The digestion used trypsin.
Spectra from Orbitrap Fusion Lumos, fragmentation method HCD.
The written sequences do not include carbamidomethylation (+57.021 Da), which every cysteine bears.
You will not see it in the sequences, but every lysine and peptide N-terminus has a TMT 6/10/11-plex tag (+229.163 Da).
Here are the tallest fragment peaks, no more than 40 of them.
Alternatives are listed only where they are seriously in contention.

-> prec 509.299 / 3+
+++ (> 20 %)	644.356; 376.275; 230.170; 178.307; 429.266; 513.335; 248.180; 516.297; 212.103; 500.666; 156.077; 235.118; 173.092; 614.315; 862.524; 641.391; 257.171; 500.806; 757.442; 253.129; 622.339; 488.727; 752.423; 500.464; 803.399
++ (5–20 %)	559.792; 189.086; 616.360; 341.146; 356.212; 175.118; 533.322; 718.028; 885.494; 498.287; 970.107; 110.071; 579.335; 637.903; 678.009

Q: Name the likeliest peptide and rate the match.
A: QASQIQQHK (99%)

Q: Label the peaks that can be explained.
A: 110.071 is H immonium, 230.170 is whole tag, 257.171 is y2++, 376.275 is y1, 429.266 is b2, 498.287 is b3-H2O, 513.335 is y2, 516.297 is b3, 616.360 is a4, 641.391 is y3, 644.356 is b4, 752.423 is y4-NH3, 757.442 is b5, 885.494 is b6

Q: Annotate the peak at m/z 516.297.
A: The signal at m/z 516.297 corresponds to b3, namely the first 3 residues (QAS), charge 1+.

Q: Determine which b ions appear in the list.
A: b2, b3, b4, b5 and b6.

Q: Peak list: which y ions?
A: y1, y2 and y3.